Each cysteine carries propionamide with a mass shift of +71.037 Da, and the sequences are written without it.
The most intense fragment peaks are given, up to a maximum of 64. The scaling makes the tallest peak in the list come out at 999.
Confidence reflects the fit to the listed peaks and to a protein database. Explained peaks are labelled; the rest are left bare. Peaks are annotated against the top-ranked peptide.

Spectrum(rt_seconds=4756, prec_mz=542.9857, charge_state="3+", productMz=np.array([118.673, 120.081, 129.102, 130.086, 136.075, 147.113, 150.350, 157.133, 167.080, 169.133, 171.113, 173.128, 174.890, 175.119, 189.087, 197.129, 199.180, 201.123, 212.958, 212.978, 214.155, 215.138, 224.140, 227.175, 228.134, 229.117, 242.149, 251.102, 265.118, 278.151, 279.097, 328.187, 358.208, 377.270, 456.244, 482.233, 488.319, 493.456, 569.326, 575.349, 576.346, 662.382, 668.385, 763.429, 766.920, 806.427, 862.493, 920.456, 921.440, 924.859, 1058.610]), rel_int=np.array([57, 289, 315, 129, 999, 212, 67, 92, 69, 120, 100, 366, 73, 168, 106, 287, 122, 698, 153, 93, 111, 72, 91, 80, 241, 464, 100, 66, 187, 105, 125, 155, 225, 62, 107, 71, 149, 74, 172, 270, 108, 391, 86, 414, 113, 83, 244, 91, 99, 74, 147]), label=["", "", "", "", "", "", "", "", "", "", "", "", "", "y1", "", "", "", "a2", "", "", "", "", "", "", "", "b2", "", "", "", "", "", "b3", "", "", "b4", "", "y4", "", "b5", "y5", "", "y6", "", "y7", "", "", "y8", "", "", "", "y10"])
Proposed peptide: DLVQLPVVTSSTIVR [high]
PTMs: none | Error: +0.0 ppm | Intensity explained: 36% | Bond coverage: 10 of 14 | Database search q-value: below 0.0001 | Observed mass: 1625.935 Da

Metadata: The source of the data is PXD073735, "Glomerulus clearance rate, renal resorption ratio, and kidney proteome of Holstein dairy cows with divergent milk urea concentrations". Origin (species): Bos taurus. Sample conditions: strain: German Holstein; material: kidney cortex and medulla; medium: total mixed ration, 15% crude protein. The sample was digested using trypsin. Data acquired on Q Exactive HF.